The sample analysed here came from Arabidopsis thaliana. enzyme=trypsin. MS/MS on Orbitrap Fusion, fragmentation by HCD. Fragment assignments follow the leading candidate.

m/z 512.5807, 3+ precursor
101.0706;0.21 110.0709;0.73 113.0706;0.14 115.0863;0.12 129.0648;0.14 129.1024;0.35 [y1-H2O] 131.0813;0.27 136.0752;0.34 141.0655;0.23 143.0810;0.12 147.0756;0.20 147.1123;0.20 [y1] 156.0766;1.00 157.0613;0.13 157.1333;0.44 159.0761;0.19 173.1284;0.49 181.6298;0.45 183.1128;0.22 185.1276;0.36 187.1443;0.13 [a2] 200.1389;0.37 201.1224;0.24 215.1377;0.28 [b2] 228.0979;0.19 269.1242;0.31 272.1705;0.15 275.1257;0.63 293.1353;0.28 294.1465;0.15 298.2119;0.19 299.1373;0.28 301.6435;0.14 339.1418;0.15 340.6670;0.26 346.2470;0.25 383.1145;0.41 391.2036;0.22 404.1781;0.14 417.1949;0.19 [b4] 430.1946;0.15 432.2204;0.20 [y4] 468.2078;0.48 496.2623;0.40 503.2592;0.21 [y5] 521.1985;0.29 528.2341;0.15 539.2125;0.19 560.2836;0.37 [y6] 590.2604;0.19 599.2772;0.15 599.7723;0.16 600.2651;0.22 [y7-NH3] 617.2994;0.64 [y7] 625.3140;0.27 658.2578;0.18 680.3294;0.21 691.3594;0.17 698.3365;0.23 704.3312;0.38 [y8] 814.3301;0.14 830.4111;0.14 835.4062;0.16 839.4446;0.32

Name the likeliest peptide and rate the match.
LTSDLGASSSGGANNGK
Assignment confidence: confident, 99%

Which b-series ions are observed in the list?
b2 and b4.

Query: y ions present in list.
y1, y4, y5, y6, y7 and y8.